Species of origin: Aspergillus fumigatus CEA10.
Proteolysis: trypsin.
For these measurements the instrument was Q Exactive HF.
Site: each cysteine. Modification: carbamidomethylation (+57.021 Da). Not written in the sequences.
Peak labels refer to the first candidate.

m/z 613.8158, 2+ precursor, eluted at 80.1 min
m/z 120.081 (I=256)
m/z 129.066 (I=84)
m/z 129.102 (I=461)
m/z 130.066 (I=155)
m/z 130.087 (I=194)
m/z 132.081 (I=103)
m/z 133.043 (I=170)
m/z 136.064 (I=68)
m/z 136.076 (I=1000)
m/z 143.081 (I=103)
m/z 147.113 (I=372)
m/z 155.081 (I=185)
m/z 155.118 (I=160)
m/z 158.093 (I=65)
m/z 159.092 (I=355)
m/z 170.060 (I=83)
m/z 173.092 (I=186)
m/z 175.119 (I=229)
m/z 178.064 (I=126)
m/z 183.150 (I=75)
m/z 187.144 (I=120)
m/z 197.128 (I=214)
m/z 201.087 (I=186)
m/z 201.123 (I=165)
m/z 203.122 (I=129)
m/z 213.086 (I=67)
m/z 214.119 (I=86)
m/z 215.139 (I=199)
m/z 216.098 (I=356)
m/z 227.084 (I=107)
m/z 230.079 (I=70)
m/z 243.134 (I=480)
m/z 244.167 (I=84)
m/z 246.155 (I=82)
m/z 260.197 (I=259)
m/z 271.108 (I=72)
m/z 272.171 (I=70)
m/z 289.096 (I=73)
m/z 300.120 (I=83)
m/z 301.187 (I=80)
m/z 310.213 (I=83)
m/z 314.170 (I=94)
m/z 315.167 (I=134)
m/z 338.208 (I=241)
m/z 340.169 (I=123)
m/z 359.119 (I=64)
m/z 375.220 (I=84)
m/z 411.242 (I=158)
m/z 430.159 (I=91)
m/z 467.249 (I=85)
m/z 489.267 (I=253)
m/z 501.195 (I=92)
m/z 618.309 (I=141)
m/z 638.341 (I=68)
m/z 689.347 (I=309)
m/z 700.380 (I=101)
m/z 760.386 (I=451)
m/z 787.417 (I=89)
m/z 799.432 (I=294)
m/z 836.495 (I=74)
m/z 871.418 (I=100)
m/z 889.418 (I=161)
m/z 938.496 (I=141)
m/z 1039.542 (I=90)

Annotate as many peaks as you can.
- 129.10: y1-H2O
- 130.09: y1-NH3
- 147.11: y1
- 197.13: a2
- 260.20: y2
- 310.21: a3
- 314.17: int(LEA)
- 338.21: b3
- 359.12: int(END)
- 375.22: y3
- 430.16: int(AEND)
- 467.25: b4
- 489.27: y4
- 618.31: y5
- 689.35: y6
- 760.39: y7
- 871.42: y8-H2O
- 889.42: y8

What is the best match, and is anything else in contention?
(-17.03)-QILEAAENDLK (0.99)

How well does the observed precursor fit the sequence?
The calculated m/z equals 613.8168; accordingly, the error equals -1.6 ppm.

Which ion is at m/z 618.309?
The peak at m/z 618.309 is assigned to y5, which represents the last 5 residues (ENDLK), charge 1+.